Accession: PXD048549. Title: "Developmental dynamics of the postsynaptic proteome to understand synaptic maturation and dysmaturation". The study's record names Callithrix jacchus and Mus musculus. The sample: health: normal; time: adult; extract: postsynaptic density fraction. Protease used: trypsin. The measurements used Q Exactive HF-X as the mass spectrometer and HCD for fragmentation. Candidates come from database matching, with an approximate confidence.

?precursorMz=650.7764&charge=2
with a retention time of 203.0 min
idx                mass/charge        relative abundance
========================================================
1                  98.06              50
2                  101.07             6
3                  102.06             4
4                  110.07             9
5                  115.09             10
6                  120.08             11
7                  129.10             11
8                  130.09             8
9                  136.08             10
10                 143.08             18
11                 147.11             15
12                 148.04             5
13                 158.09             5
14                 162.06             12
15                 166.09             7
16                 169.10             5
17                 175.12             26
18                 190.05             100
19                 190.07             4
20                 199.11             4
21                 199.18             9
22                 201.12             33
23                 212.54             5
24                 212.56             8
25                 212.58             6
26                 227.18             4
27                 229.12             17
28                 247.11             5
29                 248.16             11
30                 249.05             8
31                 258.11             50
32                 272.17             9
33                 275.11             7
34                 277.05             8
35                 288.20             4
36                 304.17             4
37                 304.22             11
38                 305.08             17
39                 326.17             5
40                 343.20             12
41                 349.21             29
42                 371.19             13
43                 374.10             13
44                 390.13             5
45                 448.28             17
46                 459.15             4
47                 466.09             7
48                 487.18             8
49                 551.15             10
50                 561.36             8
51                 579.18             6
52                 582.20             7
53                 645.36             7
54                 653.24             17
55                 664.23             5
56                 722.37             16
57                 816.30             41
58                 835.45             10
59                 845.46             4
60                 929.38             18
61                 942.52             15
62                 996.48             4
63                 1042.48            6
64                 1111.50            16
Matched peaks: 147.11 y(1) +K | 248.16 y(2) +T | 349.21 y(3) +T | 448.28 y(4) +V | 561.36 y(5) +I | 722.37 y(6) +C[Carboxymethyl] | 835.45 y(7) +L | 996.48 y(8) +C[Carboxymethyl] | 1111.50 y(9) +D | 190.05 b(1) +[Acetyl]-M[Oxidation] | 305.08 b(2) +D | 466.09 b(3) +C[Carboxymethyl] | 579.18 b(4) +L | 129.10 y(1)-H2O | 130.09 y(1)-NH3 | 162.06 a(1) | 390.13 internal DC[Carboxymethyl]L | 551.15 internal DC[Carboxymethyl]LC[Carboxymethyl]
Peptide candidates:
  [Acetyl]-M[Oxidation]DC[Carboxymethyl]LC[Carboxymethyl]IVTTK, almost certain, 99%
Elemental formula: C52H89N11O21S3; Precursor mass error: -1.1 ppm; Backbone bonds with an ion: 9 of 9; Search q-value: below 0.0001; Order taken from the database: none